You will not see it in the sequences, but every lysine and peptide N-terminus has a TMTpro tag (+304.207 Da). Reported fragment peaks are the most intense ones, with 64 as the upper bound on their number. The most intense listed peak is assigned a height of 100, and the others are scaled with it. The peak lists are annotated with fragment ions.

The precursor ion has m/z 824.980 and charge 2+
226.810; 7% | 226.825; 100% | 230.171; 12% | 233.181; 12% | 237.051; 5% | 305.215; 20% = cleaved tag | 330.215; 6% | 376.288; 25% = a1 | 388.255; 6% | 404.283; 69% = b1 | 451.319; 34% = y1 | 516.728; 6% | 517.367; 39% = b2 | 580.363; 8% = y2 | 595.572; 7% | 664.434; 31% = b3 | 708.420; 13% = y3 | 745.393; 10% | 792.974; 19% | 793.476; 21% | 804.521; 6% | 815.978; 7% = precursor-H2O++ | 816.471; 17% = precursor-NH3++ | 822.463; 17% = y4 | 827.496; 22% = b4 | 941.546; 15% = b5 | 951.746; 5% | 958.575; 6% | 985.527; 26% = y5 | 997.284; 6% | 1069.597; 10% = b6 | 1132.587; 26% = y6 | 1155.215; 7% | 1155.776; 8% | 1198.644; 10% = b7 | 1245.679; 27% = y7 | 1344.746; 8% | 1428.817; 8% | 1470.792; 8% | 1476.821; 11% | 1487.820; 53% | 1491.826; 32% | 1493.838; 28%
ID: VLFYNQEK, 0.99
Modified residues: only the fixed ones; Formula: C65[13C]14H123N13[15N]4O20; Theoretical neutral mass: 1647.9481 Da; Intensity explained: 51%; Backbone bonds with an ion: 7 of 7; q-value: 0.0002; Source protein: Organic solvent tolerance-like N-terminal domain-containing protein (Bd0840, Q6MPL1); Taxon: Bdellovibrio bacteriovorus; Residues whose order the peaks leave open: none

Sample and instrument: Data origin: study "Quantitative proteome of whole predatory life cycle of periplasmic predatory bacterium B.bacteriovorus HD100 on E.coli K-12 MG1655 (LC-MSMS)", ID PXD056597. The sample under study is from Bdellovibrio bacteriovorus HD100. Sample conditions: strain: HD100 and K-12 MG1655; material: cell pellet; genotype: wild type; medium: Ca/HEPES buffer. Peptides were generated by digestion with trypsin. Tandem mass spectra were obtained on Orbitrap Fusion Lumos.